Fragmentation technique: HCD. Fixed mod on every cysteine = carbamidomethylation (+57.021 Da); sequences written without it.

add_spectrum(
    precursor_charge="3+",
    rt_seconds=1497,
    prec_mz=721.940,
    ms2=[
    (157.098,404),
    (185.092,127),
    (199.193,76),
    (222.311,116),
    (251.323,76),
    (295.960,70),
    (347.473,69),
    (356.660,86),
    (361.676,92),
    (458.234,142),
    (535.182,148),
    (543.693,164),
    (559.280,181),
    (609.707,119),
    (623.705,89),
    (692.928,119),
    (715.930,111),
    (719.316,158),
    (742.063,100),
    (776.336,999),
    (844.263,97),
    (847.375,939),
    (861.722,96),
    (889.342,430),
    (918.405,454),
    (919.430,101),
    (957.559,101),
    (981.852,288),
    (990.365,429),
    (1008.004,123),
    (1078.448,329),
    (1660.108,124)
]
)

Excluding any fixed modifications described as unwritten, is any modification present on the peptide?
Modifications to report: none.

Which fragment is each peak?
157.10 a2; 185.09 b2; 458.23 y4; 535.18 b9-NH3 2+; 543.69 b9 2+; 559.28 y5; 623.71 b10 2+; 692.93 y18 3+; 715.93 prec-H2O 3+; 719.32 y6; 776.34 y7; 844.26 b7; 847.38 y8; 889.34 y15 2+; 918.41 y9; 981.85 y17-NH3 2+; 990.37 y17 2+; 1078.45 y10

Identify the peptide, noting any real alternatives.
SPSDCCHNQCAAGCTGPRE, probability 99%